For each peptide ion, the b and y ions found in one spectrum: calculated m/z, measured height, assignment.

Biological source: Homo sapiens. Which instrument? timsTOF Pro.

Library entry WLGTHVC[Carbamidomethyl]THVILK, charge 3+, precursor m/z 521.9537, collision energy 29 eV
373.281 99 y3
546.756 85 b9++
553.811 56 y9++
596.290 100 b10++
604.334 74 y10++
609.408 31 y5
632.845 59 y11++
689.387 75 y12++
694.367 77 b6
710.456 35 y6
870.487 92 y7
955.445 24 b8
969.555 23 y8
1092.504 48 b9

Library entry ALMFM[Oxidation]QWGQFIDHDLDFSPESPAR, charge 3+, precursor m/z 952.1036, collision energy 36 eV
316.169 71 b3
430.241 68 y4
610.273 70 b5
656.336 58 y6
685.820 50 y12++
743.334 63 y13++
743.368 100 y7
873.410 78 y15++
890.437 34 y8
924.411 6 b7
965.950 83 y17++
982.937 46 b16++
1005.464 43 y9
1058.990 54 y18++
1099.987 88 b18++
1118.548 25 y10
1123.019 38 y19++
1196.537 75 y20++
1270.071 36 y21++
1335.591 44 y22++
1370.634 61 y12

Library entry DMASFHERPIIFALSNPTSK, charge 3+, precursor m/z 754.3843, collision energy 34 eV
318.112 21 b3
335.193 31 y3
405.144 63 b4
432.245 37 y4
487.711 42 b8++
536.237 44 b9++
546.288 23 y5
592.779 35 b10++
633.320 20 y6
649.322 52 b11++
689.271 100 b6
722.856 33 b12++
746.404 39 y7
786.941 37 y14++
814.916 36 b14++
817.441 23 y8
818.314 32 b7
855.470 48 y15++
858.432 41 b15++
915.454 47 b16++
929.005 44 y16++
964.510 34 y9
972.521 34 y17++
974.415 19 b8
1008.039 31 y18++
1077.594 30 y10
1184.552 17 b10
1297.636 44 b11
1515.741 31 b13

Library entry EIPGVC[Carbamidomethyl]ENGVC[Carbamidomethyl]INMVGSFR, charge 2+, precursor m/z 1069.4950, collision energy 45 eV
397.208 70 b4
409.219 100 y3
466.241 78 y4
565.309 71 y5
656.307 91 b6
785.350 94 b7
810.393 58 y7
899.393 81 b8
1055.483 92 b10
1083.507 69 y9
1182.576 40 y10
1239.597 80 y11
1482.683 26 y13

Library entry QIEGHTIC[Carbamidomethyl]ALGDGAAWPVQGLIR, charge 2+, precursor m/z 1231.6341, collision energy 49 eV
458.309 53 y4
565.273 49 b5
666.321 100 b6
779.405 92 b7
782.488 70 y7
1039.605 46 y9
1123.556 30 b10
1180.578 92 b11
1282.690 42 y12
1295.605 38 b12
1494.701 51 b15
1680.780 55 b16

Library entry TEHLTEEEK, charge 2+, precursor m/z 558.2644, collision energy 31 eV
368.156 65 b3
481.241 49 b4
582.288 61 b5
635.288 71 y5
711.331 17 b6
748.372 100 y6
840.373 45 b7
885.431 58 y7
969.416 48 b8

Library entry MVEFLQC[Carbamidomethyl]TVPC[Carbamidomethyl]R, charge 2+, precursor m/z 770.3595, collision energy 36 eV
360.159 100 b3
432.202 46 y3
792.349 58 y6
920.408 84 y7
1180.560 59 y9